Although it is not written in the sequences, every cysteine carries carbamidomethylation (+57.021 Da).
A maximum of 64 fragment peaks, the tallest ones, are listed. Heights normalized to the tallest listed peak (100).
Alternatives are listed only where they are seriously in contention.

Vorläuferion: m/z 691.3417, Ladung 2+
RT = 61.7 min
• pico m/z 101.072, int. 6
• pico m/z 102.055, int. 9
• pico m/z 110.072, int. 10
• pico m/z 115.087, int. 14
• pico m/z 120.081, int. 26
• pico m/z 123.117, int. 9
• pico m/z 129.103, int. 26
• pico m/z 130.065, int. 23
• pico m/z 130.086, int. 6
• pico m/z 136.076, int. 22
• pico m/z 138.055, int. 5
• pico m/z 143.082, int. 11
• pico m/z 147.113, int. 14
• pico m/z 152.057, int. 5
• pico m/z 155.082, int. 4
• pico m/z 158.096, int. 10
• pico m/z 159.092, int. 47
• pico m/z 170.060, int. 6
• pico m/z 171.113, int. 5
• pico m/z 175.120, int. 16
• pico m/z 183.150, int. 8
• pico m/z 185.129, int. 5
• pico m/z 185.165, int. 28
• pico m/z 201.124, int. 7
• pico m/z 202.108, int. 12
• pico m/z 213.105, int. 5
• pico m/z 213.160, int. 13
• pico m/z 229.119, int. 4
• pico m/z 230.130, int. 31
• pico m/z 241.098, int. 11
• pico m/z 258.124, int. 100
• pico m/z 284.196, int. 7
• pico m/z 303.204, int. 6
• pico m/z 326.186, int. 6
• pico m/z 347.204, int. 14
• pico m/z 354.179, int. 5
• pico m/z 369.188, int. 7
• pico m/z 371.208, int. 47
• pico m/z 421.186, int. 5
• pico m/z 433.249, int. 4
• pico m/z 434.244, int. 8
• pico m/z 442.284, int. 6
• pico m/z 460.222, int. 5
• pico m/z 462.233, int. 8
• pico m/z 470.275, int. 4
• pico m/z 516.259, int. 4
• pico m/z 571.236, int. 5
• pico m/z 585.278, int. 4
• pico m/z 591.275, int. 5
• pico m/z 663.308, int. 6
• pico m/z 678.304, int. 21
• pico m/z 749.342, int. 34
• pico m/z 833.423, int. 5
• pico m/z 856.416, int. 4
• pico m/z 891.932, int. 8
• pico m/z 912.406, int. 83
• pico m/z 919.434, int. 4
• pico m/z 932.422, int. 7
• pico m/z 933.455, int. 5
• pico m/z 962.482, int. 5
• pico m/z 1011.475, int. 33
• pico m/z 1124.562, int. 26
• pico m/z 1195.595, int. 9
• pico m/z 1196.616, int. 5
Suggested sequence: WALVYASEDATR
Match confidence: 0.99
Competing matches: nothing close
Modifications: none; Elemental formula: C62H92N16O20; Share of listed intensity explained: 63%; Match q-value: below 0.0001; Order taken from the database: A10-T11
Fragment matches: 102.055 Imm-E | 136.076 Imm-Y | 159.092 Imm-W | 175.120 y1 | 185.129 int(AL) | 185.165 int(LV-CO) | 213.160 int(LV) | 230.130 a2 | 258.124 b2 | 284.196 int(ALV) | 347.204 y3 | 371.208 b3 | 442.284 a4 | 462.233 y4 | 470.275 b4 | 591.275 y5 | 678.304 y6 | 749.342 y7 | 912.406 y8 | 1011.475 y9 | 1124.562 y10 | 1195.595 y11

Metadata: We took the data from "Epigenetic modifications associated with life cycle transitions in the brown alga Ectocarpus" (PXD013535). Species sampled: Ectocarpus siliculosus. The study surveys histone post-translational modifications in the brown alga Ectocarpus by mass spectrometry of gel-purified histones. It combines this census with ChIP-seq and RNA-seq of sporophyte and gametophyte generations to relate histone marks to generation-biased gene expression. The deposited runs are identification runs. Enzymatic digestion was performed using trypsin. Fragment spectra were generated by HCD and measured on Q Exactive HF-X.